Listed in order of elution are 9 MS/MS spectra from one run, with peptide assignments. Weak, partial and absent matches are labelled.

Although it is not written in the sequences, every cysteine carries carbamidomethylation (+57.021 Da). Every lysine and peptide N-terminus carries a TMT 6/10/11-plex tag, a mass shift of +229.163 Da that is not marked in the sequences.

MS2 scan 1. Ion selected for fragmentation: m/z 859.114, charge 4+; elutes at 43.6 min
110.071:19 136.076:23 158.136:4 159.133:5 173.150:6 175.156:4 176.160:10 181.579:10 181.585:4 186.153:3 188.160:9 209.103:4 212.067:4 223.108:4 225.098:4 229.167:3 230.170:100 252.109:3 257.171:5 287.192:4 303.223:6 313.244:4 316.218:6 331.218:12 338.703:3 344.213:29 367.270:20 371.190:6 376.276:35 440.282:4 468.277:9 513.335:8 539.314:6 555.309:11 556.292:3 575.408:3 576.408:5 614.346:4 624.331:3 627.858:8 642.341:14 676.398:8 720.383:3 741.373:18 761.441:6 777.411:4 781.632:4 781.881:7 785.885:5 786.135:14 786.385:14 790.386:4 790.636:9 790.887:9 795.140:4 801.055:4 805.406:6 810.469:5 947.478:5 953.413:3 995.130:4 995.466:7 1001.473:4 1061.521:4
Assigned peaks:
  376.276 y1
  513.335 y2
  257.171 y2²⁺
  676.398 y3
  338.703 y3²⁺
  344.213 b1
  555.309 b3
  642.341 b4
  805.406 b5
  947.478 y6-H3PO4
  1061.521 y7-H3PO4
  624.331 b4-H2O
  316.218 a1
  614.346 a4
  777.411 a5
  110.071 Imm-H
  136.076 Imm-Y
  230.170 intact tag
Peptide call: NPNSYNNNNNM[Oxidation]NSYYSHNS[Phospho]SDYHK isolated at M+1 (tentative, 45%) or NPNSYNNNNNM[Oxidation]NSYYSHNSS[Phospho]DYHK isolated at M+1 (tentative, 40%) or none of these (speculative, 15%)
Positional isomers that this scan does not fully resolve.

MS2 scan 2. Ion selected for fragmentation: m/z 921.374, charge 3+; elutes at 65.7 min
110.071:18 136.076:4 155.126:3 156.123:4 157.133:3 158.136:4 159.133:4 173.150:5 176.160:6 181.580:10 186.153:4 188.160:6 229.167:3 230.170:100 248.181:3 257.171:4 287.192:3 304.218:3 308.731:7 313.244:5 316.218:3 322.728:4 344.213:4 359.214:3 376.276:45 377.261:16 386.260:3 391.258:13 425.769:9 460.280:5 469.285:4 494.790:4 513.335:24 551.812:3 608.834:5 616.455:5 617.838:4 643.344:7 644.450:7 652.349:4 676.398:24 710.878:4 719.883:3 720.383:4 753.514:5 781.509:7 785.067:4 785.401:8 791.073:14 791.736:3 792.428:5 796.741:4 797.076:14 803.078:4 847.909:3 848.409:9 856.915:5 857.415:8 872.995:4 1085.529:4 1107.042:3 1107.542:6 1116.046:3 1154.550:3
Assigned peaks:
  376.276 y1
  513.335 y2
  257.171 y2²⁺
  676.398 y3
  1085.529 y6
  287.192 b1
  644.450 b2
  322.728 b2²⁺
  781.509 b3
  391.258 b3²⁺
  1154.550 y7-H3PO4
  425.769 b4-H3PO4²⁺
  616.455 a2
  753.514 a3
  110.071 Imm-H
  136.076 Imm-Y
  230.170 intact tag
Peptide call: GKHS[Phospho]S[Phospho]S[Phospho]NNS[Phospho]YMDYHK (good, 90%)

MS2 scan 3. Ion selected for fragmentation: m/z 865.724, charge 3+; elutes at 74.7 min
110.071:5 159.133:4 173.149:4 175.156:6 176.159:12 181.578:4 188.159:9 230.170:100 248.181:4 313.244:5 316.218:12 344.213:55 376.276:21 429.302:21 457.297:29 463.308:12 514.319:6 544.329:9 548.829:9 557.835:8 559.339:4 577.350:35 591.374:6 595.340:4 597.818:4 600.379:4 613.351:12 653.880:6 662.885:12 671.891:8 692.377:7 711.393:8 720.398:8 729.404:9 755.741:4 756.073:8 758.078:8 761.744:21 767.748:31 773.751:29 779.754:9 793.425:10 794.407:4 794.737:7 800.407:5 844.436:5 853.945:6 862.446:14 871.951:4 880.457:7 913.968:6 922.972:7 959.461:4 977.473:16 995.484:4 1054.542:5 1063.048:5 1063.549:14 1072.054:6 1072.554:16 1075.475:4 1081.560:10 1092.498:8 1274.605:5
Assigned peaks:
  376.276 y1
  463.308 y2
  577.350 y3
  692.377 y4
  793.425 y5
  344.213 b1
  457.297 b2
  544.329 b3
  559.339 y3-H2O
  862.446 y6-H3PO4
  977.473 y7-H3PO4
  1092.498 y8-H3PO4
  613.351 b4-H3PO4
  514.319 b6-H3PO4²⁺
  1274.605 b7-H2O
  597.818 b7-H3PO4²⁺
  316.218 a1
  429.302 a2
  230.170 intact tag
Peptide call: NISS[Phospho]GKS[Phospho]IDDS[Phospho]TDNSK (fair, 70%) or none of these (speculative, 30%)

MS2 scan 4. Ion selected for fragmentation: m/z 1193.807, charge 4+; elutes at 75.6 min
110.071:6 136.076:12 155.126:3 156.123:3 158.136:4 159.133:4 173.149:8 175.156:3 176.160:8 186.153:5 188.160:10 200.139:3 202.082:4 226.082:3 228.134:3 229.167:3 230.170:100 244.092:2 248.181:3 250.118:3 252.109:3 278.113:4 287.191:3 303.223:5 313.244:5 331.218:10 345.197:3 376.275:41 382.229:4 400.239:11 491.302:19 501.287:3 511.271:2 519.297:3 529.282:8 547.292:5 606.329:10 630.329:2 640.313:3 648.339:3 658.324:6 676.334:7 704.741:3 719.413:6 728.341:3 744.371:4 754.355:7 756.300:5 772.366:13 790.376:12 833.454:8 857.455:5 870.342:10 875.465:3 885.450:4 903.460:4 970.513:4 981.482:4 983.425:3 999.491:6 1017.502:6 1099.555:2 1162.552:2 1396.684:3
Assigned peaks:
  376.275 y1
  491.302 y2
  606.329 y3
  719.413 y4
  833.454 y5
  970.513 y6
  1099.555 y7
  331.218 b1
  756.300 b4
  870.342 b5
  983.425 b6
  1396.684 y10-H3PO4
  400.239 b2-H3PO4
  529.282 b3-H3PO4
  658.324 b4-H3PO4
  772.366 b5-H3PO4
  885.450 b6-H3PO4
  999.491 b7-H3PO4
  1162.552 b8-H3PO4
  303.223 a1
  200.139 internal NI-CO
  202.082 internal NS
  226.082 internal EN-H2O
  228.134 internal NI
  244.092 internal EN
  250.118 internal NY-CO
  252.109 internal HN
  278.113 internal NY
  110.071 Imm-H
  136.076 Imm-Y
  230.170 intact tag
Peptide call: TS[Phospho]EENINYNSNNSNENSVQDKKS[Phospho]VEEHNIDDK isolated at M+1 (tentative, 45%) or TS[Phospho]EENINYNS[Phospho]NNSNENSVQDKKSVEEHNIDDK isolated at M+1 (speculative, 15%) or TS[Phospho]EENINYNSNNS[Phospho]NENSVQDKKSVEEHNIDDK isolated at M+1 (speculative, 15%) or TS[Phospho]EENINYNSNNSNENS[Phospho]VQDKKSVEEHNIDDK isolated at M+1 (speculative, 15%)
Positional isomers that this scan does not fully resolve.

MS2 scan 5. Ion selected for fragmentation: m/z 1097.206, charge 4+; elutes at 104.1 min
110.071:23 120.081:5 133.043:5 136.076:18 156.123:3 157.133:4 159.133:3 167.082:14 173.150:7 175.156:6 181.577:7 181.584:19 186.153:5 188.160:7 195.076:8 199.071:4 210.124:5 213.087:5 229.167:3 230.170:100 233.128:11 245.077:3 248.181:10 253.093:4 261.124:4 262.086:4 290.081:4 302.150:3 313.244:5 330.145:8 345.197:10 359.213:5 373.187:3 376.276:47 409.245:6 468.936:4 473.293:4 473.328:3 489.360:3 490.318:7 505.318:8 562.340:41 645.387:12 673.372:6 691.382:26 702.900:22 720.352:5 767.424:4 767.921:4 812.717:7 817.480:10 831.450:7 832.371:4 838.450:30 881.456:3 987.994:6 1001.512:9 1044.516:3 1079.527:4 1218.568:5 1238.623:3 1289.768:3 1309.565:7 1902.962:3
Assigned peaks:
  376.276 y1
  505.318 y2
  562.340 y3
  691.382 y4
  838.450 y5
  1001.512 y6
  345.197 b1
  817.480 b3
  409.245 b3²⁺
  1289.768 b5
  645.387 b5²⁺
  702.900 b6²⁺
  468.936 b6³⁺
  767.424 b7²⁺
  831.450 b8²⁺
  673.372 y4-H2O
  1238.623 y9-H3PO4
  987.994 b11-H3PO4²⁺
  233.128 internal PY-CO
  245.077 internal DE
  261.124 internal PY
  262.086 internal EC-CO
  290.081 internal EC
  473.293 internal KD
  120.081 Imm-F
  133.043 Imm-C(cam)
  136.076 Imm-Y
  230.170 intact tag
  767.921 b7²⁺ M+1
Peptide call: DKDKDDEQS[Phospho]EDS[Phospho]NYDECEAS[Phospho]PYFEGEK (tentative, 60%) or DKDKDDEQS[Phospho]EDSNY[Phospho]DECEAS[Phospho]PYFEGEK (speculative, 35%)
Positional isomers that this scan does not fully resolve.

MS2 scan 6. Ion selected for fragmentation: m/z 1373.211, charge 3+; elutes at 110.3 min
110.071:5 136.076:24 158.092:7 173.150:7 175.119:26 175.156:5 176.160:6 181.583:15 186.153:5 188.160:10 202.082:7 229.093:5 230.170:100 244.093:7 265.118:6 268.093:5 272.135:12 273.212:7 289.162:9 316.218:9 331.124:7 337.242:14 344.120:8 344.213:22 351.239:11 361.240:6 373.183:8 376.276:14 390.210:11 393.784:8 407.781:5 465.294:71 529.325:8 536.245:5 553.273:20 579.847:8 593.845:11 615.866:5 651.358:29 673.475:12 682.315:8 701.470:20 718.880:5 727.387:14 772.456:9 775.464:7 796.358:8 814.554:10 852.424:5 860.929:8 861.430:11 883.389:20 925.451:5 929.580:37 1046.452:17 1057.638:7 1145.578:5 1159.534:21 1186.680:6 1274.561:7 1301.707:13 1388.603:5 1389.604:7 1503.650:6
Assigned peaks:
  175.119 y1
  289.162 y2
  390.210 y3
  553.273 y4
  682.315 y5
  796.358 y6
  883.389 y7
  1046.452 y8
  1159.534 y9
  1274.561 y10
  1388.603 y11
  344.213 b1
  701.470 b2
  351.239 b2²⁺
  814.554 b3
  407.781 b3²⁺
  929.580 b4
  465.294 b4²⁺
  1057.638 b5
  529.325 b5²⁺
  1186.680 b6
  593.845 b6²⁺
  1301.707 b7
  651.358 b7²⁺
  158.092 y1-NH3
  272.135 y2-NH3
  373.183 y3-NH3
  536.245 y4-NH3
  316.218 a1
  673.475 a2
  202.082 internal SN
  229.093 internal NN
  244.093 internal DQ
  265.118 internal YT
  331.124 internal SNE
  344.120 internal NND
  136.076 Imm-Y
  230.170 intact tag
  1389.604 y11 M+1
Peptide call: NKIDQEDS[Phospho]TMS[Phospho]DEY[Phospho]NM[Oxidation]NNDLYSNEYTNR (speculative, 25%) or NKIDQEDST[Phospho]MS[Phospho]DEY[Phospho]NM[Oxidation]NNDLYSNEYTNR (speculative, 20%) or NKIDQEDS[Phospho]T[Phospho]MS[Phospho]DEYNM[Oxidation]NNDLYSNEYTNR (speculative, 20%) or NKIDQEDS[Phospho]T[Phospho]MSDEY[Phospho]NM[Oxidation]NNDLYSNEYTNR (speculative, 15%) or none of these (speculative, 20%)
Positional isomers that this scan does not fully resolve.

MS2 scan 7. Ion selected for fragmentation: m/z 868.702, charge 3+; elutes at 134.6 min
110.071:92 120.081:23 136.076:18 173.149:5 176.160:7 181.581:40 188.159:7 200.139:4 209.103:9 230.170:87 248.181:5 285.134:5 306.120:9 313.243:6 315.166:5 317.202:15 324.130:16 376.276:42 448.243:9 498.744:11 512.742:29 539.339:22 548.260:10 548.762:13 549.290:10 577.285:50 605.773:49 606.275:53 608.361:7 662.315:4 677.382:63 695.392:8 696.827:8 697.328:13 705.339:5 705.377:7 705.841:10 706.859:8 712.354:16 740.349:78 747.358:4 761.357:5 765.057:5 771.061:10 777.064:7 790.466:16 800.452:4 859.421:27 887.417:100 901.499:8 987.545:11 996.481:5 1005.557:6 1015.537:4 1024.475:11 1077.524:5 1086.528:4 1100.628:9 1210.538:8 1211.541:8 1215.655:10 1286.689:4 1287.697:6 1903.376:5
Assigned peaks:
  376.276 y1
  539.339 y2
  317.202 b1
  448.243 b2
  577.285 b3
  740.349 b4
  887.417 b5
  1024.475 b6
  512.742 b6²⁺
  548.260 b7²⁺
  1210.538 b8
  605.773 b8²⁺
  662.315 b9²⁺
  608.361 y3-H3PO4
  696.827 b10-H3PO4²⁺
  549.290 a3
  712.354 a4
  859.421 a5
  996.481 a6
  209.103 internal HA
  285.134 internal FH
  324.130 internal HAD
  110.071 Imm-H
  120.081 Imm-F
  136.076 Imm-Y
  230.170 intact tag
  548.762 b7²⁺ M+1
  606.275 b8²⁺ M+1
  1211.541 b8 M+1
Peptide call: SMEYFHADIS[Phospho]QIS[Phospho]S[Phospho]YK (firm, 99%)

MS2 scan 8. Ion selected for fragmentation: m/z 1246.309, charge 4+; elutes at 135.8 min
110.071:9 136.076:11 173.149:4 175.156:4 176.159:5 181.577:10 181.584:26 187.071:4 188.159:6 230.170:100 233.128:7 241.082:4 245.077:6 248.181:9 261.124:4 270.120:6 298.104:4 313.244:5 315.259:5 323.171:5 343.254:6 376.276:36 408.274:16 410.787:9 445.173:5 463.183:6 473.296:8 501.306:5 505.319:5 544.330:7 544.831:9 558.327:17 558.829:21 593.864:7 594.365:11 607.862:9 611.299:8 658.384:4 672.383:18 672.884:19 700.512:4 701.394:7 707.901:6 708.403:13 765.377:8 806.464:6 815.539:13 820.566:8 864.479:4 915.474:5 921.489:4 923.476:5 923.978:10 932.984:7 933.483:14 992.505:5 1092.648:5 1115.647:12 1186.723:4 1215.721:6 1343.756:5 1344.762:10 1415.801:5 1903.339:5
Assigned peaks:
  376.276 y1
  820.566 y3
  410.787 y3²⁺
  343.254 b1
  700.512 b2
  815.539 b3
  408.274 b3²⁺
  501.306 b5²⁺
  1115.647 b6
  558.327 b6²⁺
  607.862 b7²⁺
  1343.756 b8
  672.383 b8²⁺
  707.901 b9²⁺
  701.394 y8-H3PO4²⁺
  921.489 b13-NH3²⁺
  315.259 a1
  136.076 Imm-Y
  230.170 intact tag
  558.829 b6²⁺ M+1
  672.884 b8²⁺ M+1
Peptide call: LKDEGNVEALTDDGEEGS[Phospho]IDEADPYS[Phospho]DYFS[Phospho]SDSKK (speculative, 5%) or LKDEGNVEALTDDGEEGS[Phospho]IDEADPYS[Phospho]DYFSS[Phospho]DSKK (speculative, 5%) or LKDEGNVEALTDDGEEGS[Phospho]IDEADPY[Phospho]SDYFS[Phospho]SDSKK (speculative, 5%) or LKDEGNVEALTDDGEEGSIDEADPY[Phospho]S[Phospho]DYFS[Phospho]SDSKK (speculative, 5%) or none of these (fair, 80%)
Positional isomers that this scan does not fully resolve.

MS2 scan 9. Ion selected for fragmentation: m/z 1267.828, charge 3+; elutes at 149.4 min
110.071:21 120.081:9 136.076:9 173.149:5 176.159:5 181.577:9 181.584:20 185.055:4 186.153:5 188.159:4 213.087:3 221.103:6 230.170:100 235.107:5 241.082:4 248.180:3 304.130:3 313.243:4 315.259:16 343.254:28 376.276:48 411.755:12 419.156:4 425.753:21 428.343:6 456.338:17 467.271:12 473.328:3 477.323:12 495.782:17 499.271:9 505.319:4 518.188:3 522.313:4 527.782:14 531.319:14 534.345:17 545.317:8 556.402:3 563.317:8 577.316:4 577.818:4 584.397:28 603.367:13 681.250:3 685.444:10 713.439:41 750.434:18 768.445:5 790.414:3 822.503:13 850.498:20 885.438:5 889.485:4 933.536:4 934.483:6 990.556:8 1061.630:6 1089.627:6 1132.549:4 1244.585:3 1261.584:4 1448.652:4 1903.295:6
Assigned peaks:
  376.276 y1
  477.323 y2
  534.345 y3
  343.254 b1
  456.338 b2
  584.397 b3
  713.439 b4
  850.498 b5
  425.753 b5²⁺
  499.271 b6²⁺
  527.782 b7²⁺
  577.316 b8²⁺
  603.367 y4-H3PO4
  750.434 y5-H3PO4
  933.536 b6-CH4SO
  990.556 b7-CH4SO
  1089.627 b8-CH4SO
  315.259 a1
  428.343 a2
  556.402 a3
  685.444 a4
  822.503 a5
  235.107 internal YA
  304.130 internal M[Oxidation]GV
  110.071 Imm-H
  120.081 Imm-F
  136.076 Imm-Y
  230.170 intact tag
  577.818 b8²⁺ M+1
Peptide call: IIQEHM[Oxidation]GVYAS[Phospho]DFDEGEES[Phospho]ES[Phospho]DFS[Phospho]GTK (speculative, 35%) or IIQEHM[Oxidation]GVY[Phospho]ASDFDEGEES[Phospho]ES[Phospho]DFS[Phospho]GTK (speculative, 20%) or IIQEHM[Oxidation]GVY[Phospho]AS[Phospho]DFDEGEESES[Phospho]DFS[Phospho]GTK (speculative, 20%) or IIQEHM[Oxidation]GVY[Phospho]AS[Phospho]DFDEGEES[Phospho]ESDFS[Phospho]GTK (speculative, 20%)
Positional isomers that this scan does not fully resolve.

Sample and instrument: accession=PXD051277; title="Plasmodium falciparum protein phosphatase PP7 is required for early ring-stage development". The sample was sourced from Plasmodium falciparum 3D7. Conditions of this sample: strain: 3D7 DiCre PP7-HA:loxP; material: schizonts (saponin-lysed parasite pellet); medium: RPMI 1640 with Albumax II in human erythrocytes; extract: SMOAC phosphopeptide enrichment, basic reversed-phase fractionation; tmt channels: vehicle (DMSO) vs rapamycin-induced PP7 disruption, 5 each; fraction: fraction 4. Protein digestion was performed with trypsin. Mass spectrometer: Orbitrap Eclipse. Fragmentation method: HCD.